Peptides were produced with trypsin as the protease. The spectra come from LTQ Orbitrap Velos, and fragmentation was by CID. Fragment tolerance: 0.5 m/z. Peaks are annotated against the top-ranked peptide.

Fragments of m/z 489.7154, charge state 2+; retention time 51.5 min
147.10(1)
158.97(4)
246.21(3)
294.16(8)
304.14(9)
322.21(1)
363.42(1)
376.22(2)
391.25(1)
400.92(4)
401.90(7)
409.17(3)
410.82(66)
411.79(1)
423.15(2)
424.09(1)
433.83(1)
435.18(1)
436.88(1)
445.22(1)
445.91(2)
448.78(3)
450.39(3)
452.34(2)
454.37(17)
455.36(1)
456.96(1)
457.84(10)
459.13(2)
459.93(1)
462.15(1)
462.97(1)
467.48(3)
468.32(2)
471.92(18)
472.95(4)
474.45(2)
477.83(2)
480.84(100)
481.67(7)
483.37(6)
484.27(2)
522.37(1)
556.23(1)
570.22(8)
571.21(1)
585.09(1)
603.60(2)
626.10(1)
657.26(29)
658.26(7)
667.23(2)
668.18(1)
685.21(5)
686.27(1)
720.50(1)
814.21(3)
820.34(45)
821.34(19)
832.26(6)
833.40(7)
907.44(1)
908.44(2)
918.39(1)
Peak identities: 423.15 -> y3+, 570.22 -> y4+, 657.26 -> y5+, 820.34 -> y6+, 410.82 -> y6++, 454.37 -> y7++, 158.97 -> b2+, 409.17 -> b4+, 685.21 -> b6+, 832.26 -> b7+, 304.14 -> b3-H2O+, 814.21 -> b7-H2O+, 480.84 -> p-H2O++, 571.21 -> y4+ 13C, 658.26 -> y5+ 13C, 686.27 -> b6+ 13C, 821.34 -> y6+ 13C
Leading candidate: ASYSM[Oxidation]EFK
P(correct): 99%
Mods: oxidation on M5; Elemental formula: C43H63N9O15S; Error: -0.2 ppm; Intensity explained: 71%; Bond coverage: 7 of 7; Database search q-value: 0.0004; Neutral mass: 977.416 Da; Residues the ladder does not order: none